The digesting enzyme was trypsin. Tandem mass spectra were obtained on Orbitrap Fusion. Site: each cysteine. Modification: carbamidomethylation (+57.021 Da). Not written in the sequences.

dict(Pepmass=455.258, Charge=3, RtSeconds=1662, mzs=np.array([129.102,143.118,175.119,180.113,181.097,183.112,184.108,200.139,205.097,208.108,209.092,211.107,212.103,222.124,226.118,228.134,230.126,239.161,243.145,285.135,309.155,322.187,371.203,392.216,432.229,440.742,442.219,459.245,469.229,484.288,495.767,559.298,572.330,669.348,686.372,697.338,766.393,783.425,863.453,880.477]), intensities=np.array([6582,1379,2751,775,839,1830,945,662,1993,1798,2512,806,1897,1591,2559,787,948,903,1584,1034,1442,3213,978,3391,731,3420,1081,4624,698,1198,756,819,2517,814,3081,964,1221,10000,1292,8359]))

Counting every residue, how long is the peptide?
11 residues.

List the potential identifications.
{"LNKQPPNIHFR": "99%"}

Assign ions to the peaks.
783.425: y6, 880.477: y7, 459.245: y3, 440.742: y7++, 392.216: y6++, 322.187: y2, 686.372: y5, 175.119: y1, 226.118: internal QP, 572.330: y4, 212.103: internal PN, 243.145: internal NK, 309.155: internal PPN, 863.453: y7-NH3, 766.393: y6-NH3, 484.288: b4, 442.219: y3-NH3, 285.135: internal HF, 371.203: internal NKQ, 230.126: y3++, 184.108: internal PN-CO, 559.298: internal PPNIH, 669.348: y5-NH3, 211.107: b2-NH3, 228.134: b2, 432.229: y7-NH3++, 200.139: a2

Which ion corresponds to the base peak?
m/z 783.425 is identified as y6, representing the last 6 residues (PNIHFR), charge 1+.

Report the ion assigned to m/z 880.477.
The peak at m/z 880.477 is assigned to y7, which represents the last 7 residues (PPNIHFR), charge 1+.

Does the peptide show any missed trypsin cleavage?
Missed after K3; count 1.